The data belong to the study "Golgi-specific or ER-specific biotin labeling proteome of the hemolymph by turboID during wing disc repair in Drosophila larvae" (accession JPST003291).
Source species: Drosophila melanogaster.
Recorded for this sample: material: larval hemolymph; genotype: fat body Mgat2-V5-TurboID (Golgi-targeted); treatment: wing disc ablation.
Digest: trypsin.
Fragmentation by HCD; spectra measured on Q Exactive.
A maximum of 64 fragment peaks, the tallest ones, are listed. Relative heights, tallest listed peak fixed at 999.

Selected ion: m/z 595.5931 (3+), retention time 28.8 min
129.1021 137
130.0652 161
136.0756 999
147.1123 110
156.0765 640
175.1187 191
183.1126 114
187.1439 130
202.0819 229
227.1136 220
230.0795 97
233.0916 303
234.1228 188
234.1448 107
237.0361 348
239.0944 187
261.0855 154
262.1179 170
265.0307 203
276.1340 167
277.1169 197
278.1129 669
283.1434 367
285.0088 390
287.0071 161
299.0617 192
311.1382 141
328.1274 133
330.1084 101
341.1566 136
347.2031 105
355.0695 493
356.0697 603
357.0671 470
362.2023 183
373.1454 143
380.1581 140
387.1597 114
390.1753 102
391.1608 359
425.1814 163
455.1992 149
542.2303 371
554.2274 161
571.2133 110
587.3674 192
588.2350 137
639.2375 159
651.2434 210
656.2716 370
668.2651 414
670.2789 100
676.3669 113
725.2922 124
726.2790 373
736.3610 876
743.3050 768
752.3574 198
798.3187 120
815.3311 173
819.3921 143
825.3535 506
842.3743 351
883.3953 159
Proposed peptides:
#1 YNFENFQVSNSNNAH	99%
Mods: none; Chemical formula: C77H105N23O27; Calculated monoisotopic mass: 1783.7550 Da; Mass error: +1.4 ppm; Matched intensity: 51%; Cleavages seen: 13 of 14; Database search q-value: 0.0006; Source protein: Apolipophorins (apolpp, Q9V496); Protein's organism: Drosophila melanogaster; Observed mass: 1783.757 Da
Peak assignments:
m/z 136.08: imm. Y
m/z 156.08: y1+
m/z 202.08: internal SN
m/z 227.11: y2+
m/z 234.12: internal NF-CO
m/z 261.09: b2-NH3+
m/z 262.12: internal NF
m/z 276.13: internal FQ
m/z 277.12: internal FE
m/z 278.11: b2+
m/z 341.16: y3+
m/z 387.16: internal SNNA
m/z 390.18: internal NFQ
m/z 391.16: internal NFE
m/z 425.18: b3+
m/z 455.20: y4+
m/z 542.23: y5+
m/z 554.23: b4+
m/z 651.24: b5-NH3+
m/z 656.27: y6+
m/z 668.27: b5+
m/z 725.29: y7-H2O+
m/z 726.28: y7-NH3+
m/z 743.31: y7+
m/z 815.33: b6+
m/z 825.35: y8-NH3+
m/z 842.37: y8+